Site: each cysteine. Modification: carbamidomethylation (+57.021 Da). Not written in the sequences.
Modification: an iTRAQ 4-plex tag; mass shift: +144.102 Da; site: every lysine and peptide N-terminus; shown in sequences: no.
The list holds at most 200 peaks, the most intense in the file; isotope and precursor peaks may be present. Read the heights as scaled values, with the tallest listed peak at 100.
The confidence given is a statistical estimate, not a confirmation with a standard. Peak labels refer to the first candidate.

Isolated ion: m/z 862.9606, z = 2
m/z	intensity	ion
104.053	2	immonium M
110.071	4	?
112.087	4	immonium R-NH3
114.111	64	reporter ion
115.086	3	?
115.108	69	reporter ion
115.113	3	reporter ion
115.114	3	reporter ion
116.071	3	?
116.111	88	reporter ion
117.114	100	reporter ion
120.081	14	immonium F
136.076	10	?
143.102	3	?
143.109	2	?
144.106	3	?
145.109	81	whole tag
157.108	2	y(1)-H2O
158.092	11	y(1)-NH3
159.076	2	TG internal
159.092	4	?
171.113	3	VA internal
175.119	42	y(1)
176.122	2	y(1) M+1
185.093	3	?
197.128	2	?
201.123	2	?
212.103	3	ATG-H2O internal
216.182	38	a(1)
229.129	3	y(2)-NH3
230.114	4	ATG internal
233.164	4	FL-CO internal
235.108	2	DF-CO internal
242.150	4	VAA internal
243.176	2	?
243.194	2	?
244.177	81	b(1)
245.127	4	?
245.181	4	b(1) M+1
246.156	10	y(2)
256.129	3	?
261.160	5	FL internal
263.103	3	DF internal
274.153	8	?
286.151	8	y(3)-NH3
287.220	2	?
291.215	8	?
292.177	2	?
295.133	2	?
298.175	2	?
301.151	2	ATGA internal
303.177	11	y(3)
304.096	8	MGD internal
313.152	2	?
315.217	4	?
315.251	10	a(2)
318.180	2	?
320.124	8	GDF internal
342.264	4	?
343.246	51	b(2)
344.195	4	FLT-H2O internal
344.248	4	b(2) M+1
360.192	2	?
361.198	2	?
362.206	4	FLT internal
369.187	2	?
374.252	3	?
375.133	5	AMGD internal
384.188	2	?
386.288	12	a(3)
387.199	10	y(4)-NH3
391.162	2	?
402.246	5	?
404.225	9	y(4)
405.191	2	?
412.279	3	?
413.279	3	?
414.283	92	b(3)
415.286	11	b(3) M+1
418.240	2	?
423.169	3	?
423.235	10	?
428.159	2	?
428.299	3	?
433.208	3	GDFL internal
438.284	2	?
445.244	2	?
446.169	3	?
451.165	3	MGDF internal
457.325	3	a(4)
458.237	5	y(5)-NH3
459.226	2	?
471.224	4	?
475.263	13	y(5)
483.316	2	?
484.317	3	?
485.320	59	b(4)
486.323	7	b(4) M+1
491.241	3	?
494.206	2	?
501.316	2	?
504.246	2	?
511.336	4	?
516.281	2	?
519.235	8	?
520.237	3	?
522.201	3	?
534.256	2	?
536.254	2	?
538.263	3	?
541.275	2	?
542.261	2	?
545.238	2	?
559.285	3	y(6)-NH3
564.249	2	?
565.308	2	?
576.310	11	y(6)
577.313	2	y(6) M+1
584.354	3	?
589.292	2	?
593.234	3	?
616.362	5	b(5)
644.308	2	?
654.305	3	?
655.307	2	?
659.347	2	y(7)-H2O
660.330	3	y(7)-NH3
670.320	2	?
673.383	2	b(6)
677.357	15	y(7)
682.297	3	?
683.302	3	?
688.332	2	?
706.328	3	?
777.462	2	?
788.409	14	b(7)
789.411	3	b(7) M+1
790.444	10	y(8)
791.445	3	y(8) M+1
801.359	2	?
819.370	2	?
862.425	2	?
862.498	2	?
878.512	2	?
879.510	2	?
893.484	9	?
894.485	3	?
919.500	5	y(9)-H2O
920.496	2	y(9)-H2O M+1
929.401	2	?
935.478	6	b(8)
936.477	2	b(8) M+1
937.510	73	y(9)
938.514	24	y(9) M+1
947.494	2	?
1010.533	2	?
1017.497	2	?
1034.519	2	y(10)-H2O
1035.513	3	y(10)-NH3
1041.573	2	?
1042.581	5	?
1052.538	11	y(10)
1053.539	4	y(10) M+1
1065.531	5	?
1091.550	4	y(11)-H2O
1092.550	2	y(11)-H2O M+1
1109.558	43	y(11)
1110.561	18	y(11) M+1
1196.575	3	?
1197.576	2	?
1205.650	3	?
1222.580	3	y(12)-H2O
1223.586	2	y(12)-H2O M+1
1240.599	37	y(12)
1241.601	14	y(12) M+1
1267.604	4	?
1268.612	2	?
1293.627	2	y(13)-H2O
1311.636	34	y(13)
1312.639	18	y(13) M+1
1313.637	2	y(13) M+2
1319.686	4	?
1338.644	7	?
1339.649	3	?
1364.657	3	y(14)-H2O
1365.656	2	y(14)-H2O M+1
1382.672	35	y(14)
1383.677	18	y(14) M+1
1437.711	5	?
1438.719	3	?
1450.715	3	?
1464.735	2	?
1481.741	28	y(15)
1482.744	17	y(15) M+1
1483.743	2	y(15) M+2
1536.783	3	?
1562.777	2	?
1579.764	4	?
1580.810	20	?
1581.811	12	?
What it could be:
1. VVAAMGDFLTTATGAR (confidence 99%)
PTMs: only the fixed ones; Mass error: +1.0 ppm; From protein: Phospholipase B1, membrane-associated (Plb1, Q3TTY0); Protein positions: 1100-1115; Precursor neutral mass: 1723.907 Da; Stretches of unproven order: none

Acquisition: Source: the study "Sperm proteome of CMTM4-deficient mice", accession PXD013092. Material from Mus musculus was analysed. Conditions of this sample: material: sperm; itraq mix: Cmtm4 knockout and wild type. Digestion of the proteins employed trypsin. Mass spectrometer used: Q Exactive.